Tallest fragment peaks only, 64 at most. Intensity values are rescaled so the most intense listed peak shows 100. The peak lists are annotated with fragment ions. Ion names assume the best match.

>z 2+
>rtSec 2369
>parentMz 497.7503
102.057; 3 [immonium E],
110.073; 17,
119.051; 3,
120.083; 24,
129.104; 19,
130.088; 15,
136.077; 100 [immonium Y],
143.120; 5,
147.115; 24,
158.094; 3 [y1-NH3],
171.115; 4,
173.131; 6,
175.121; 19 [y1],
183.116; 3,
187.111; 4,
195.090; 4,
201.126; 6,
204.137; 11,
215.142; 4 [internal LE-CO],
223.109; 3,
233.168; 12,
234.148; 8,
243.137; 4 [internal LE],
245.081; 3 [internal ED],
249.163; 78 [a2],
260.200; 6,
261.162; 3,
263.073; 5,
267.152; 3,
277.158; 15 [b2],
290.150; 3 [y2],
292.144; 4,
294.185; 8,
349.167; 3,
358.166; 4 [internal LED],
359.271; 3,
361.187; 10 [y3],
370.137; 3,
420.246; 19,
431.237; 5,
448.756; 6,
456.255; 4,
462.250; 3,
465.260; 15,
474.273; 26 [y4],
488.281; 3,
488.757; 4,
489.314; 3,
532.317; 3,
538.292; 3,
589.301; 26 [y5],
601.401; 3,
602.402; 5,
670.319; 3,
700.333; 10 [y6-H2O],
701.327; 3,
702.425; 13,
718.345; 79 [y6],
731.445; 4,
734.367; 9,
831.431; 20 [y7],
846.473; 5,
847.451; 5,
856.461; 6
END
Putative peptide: YLEDLADR (99%)
Molecular formula: C43H67N11O16; Monoisotopic mass: 993.4767 Da; Precursor mass error: +9.4 ppm; Matched intensity: 55%; Bonds covered: 7 of 7; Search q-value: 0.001

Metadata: Sample conditions: material: bacterial cells; medium: meat simulation medium; time: exponential growth phase. Enzyme used for proteolysis: trypsin. Fragmentation: HCD; instrument: Q Exactive HF-X.